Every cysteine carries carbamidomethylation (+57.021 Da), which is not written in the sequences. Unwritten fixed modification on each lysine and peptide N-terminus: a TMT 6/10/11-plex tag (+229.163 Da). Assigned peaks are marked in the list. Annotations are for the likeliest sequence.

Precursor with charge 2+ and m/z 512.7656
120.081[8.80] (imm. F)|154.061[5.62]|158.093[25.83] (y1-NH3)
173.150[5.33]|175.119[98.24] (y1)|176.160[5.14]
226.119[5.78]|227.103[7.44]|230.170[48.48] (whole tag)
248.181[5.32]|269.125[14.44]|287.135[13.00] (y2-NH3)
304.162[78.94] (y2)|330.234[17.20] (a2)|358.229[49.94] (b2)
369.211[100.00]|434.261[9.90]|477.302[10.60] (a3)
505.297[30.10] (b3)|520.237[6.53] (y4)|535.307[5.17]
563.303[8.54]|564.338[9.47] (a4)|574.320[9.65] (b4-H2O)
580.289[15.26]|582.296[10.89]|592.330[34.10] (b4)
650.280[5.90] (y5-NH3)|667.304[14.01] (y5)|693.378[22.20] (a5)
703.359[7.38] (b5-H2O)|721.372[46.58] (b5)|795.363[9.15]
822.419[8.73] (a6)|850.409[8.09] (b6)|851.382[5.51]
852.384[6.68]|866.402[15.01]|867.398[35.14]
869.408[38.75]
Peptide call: AGFSEER [tentative]; else AGFESER [doubtful]
Precursor neutral mass: 1023.517 Da

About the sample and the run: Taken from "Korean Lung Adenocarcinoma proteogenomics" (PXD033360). Species sampled: Homo sapiens. Recorded for this sample: material: lung tissue; clinical group: never-smoker lung adenocarcinoma without EGFR or ALK alteration; extract: tryptic peptides, high-pH reversed-phase fraction, global proteome; fraction: 10. Proteins were digested with trypsin. Precursors were fragmented using HCD; instrument: Q Exactive.